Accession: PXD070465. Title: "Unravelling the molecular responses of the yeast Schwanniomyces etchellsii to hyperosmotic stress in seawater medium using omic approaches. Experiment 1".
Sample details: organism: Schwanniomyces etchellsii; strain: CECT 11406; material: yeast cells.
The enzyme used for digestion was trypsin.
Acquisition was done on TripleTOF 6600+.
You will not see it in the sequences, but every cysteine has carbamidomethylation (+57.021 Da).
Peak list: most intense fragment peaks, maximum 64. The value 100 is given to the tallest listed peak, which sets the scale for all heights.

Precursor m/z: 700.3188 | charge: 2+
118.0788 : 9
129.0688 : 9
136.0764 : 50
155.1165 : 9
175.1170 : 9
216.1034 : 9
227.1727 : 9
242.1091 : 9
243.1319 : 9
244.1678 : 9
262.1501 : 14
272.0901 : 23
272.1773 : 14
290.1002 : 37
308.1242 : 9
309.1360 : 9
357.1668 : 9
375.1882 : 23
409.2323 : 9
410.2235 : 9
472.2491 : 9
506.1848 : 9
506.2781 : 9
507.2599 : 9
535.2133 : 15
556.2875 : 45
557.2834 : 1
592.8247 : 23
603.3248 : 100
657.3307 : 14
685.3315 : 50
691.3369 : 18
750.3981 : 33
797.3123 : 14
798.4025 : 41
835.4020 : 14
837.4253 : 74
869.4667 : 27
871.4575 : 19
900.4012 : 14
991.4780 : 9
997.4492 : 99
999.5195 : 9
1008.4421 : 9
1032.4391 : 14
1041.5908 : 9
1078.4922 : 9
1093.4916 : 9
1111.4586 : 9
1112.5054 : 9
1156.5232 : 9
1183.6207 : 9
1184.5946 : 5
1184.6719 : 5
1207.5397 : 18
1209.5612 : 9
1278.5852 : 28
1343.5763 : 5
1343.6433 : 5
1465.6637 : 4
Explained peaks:
y1 +R	175.1170
y4 +SFP	506.2781
y5 +P	603.3248
y6 +F	750.3981
y7 +S	837.4253
y8 +C	997.4492
b3 +SSD	290.1002
b7	797.3123
y10-H2O	1207.5397
b3-H2O	272.0901
Matches:
1. SSDLCSFPSFPR (confidence 0.99)
Backbone bonds with an ion: 7 of 11
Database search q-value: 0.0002
Residues whose order the peaks leave open: S1-D3, S9-P11